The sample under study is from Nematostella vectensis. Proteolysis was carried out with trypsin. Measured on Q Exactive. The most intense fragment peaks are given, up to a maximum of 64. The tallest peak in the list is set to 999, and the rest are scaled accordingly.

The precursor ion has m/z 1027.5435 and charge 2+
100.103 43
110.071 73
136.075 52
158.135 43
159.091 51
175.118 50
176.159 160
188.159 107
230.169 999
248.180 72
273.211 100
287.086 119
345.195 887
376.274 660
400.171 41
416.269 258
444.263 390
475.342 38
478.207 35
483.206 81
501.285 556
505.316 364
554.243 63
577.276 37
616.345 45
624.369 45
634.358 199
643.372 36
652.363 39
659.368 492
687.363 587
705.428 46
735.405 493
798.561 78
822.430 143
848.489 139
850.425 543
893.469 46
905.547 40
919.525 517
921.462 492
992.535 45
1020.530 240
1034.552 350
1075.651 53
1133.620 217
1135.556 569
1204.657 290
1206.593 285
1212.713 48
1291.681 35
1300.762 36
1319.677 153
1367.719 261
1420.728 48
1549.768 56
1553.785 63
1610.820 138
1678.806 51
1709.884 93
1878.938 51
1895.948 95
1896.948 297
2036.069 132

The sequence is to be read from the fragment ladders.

The 2+ precursor at m/z 1027.5435 corresponds to a neutral mass of 2053.072 Da.

Reading the y ions from the C-terminus, with water plus a proton (19.018) as the start:
y1 376.274: +357.256 = K(+229.16)
y2 505.316: +129.042 = E
y3 634.358: +129.042 = E
y4 735.405: +101.047 = T
y5 848.489: +113.084 = L/I
y6 919.525: +71.036 = A
y7 1034.552: +115.027 = D
y8 1133.620: +99.068 = V
y9 1204.657: +71.037 = A
y10 1367.719: +163.062 = Y
y11 1553.785: +186.066 = W
y12 1610.820: +57.035 = G
y13 1709.884: +99.064 = V
From the last y ion to the whole peptide (MH+): 344.20 = D with the terminal +229.16

The b ions, taken from the N-terminus, build up from a proton (1.007):
b1 345.195: +344.188 = D with the terminal +229.16
b2 444.263: +99.068 = V
b3 501.285: +57.022 = G
b4 687.363: +186.078 = W
b5 850.425: +163.062 = Y
b6 921.462: +71.037 = A
b7 1020.530: +99.068 = V
b8 1135.556: +115.026 = D
b9 1206.593: +71.037 = A
b10 1319.677: +113.084 = L/I
b11 1420.728: +101.051 = T
b12 1549.768: +129.040 = E
b13 1678.806: +129.038 = E
End of the b ladder to MH+ - H2O: 357.26 = K(+229.16)

Match = (tmt)-DVGWYAVDAITEEK(tmt), mass (calc.) = 2053.077 Da. The steps do not tell L from I, so the letters chosen there are not shown by the ladders.

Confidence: almost certain
Fragment annotation:
ion	m/z
Imm-Y	136.075
Imm-W	159.091
whole tag	230.169
b1	345.195
y1	376.274
a2	416.269
b2	444.263
int(GWYA)	478.207
b3	501.285
y2	505.316
y3-H2O	616.345
y3	634.358
a4	659.368
b4	687.363
y4	735.405
a5	822.430
y5	848.489
b5	850.425
a6	893.469
y6	919.525
b6	921.462
a7	992.535
b7	1020.530
y7	1034.552
y8	1133.620
b8	1135.556
y9	1204.657
b9	1206.593
a10	1291.681
b10	1319.677
y10	1367.719
b11	1420.728
b12	1549.768
y11	1553.785
y12	1610.820
b13	1678.806
y13	1709.884